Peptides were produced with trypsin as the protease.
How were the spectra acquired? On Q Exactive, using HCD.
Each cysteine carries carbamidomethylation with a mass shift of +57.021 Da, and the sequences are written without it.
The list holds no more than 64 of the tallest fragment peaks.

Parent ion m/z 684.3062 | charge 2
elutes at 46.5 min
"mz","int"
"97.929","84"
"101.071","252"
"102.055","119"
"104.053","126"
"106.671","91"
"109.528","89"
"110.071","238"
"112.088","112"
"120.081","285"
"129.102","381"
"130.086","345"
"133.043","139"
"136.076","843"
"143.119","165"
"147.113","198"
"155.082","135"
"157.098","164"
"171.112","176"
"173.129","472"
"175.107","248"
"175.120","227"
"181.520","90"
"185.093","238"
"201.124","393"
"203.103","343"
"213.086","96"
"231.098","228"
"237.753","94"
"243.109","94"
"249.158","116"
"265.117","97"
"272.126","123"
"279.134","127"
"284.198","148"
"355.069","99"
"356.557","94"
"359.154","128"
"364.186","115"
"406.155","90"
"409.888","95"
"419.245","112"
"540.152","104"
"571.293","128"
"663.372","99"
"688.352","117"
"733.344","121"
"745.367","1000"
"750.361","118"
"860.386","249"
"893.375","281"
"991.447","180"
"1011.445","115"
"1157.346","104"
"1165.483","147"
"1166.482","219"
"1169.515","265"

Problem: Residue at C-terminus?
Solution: Arginine, written R.

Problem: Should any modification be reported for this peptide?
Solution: Nope.

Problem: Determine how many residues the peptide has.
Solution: It contains 12 residues.

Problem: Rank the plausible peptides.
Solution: TTSSMDPNDMLR [almost certain]

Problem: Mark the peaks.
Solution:
* 175.12 = y1
* 419.25 = y3
* 745.37 = y6
* 860.39 = y7
* 991.45 = y8
* 1165.48 = y10
* 203.10 = b2
* 364.19 = y6-H2O++
* 185.09 = b2-H2O
* 272.13 = b3-H2O
* 359.15 = b4-H2O
* 175.11 = a2
* 104.05 = immonium M
* 112.09 = immonium R-NH3

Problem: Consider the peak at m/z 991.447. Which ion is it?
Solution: mz=991.447; ion=y8; description=the last 8 residues (MDPNDMLR), charge 1+

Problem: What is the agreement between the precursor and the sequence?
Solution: Calc. m/z 684.3001, error +8.9 ppm.